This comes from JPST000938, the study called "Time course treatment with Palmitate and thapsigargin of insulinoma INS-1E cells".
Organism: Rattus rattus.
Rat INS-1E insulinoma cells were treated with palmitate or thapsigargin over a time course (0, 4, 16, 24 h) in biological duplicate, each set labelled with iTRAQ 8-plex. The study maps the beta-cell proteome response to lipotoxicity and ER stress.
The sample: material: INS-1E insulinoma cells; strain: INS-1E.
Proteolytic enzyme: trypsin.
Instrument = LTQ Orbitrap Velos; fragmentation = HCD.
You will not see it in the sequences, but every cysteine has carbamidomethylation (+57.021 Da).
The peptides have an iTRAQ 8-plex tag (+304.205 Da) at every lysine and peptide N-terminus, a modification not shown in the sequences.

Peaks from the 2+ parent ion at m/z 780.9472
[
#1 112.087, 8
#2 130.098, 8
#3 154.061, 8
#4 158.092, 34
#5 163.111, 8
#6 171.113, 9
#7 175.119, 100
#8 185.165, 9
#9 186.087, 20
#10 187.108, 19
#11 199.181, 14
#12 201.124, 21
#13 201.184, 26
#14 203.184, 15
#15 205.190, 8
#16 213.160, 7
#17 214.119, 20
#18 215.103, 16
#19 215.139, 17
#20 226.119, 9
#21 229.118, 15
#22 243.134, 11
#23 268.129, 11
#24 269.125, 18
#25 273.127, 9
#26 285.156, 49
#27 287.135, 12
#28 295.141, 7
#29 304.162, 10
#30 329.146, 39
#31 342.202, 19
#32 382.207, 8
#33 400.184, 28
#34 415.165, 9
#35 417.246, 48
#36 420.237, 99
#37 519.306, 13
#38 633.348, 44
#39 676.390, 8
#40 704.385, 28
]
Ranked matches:
- DVNAVLIDLER 0.99
Mods: only the fixed ones; Molecular formula: C61[13C]7H117N18[15N]O22; Backbone bonds with an ion: 7 of 10; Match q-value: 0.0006; Source protein: Double-stranded RNA-specific adenosine deaminase (Adar, P55266); Location: 279-289; Order not shown by the fragments: V5-D8
Annotated peaks:
112.087: imm R-NH3
158.092: y1-NH3+
171.113: int. AV
175.119: y1+
185.165: int. VL-CO
186.087: int. NA
201.124: int. ID-CO
213.160: int. VL
214.119: int. VN
215.139: int. LE-CO
229.118: int. ID
243.134: int. LE
285.156: int. VNA
287.135: y2-NH3+
304.162: y2+
342.202: int. LID
417.246: y3+
420.237: b1+
519.306: b2+
633.348: b3+
676.390: a4+
704.385: b4+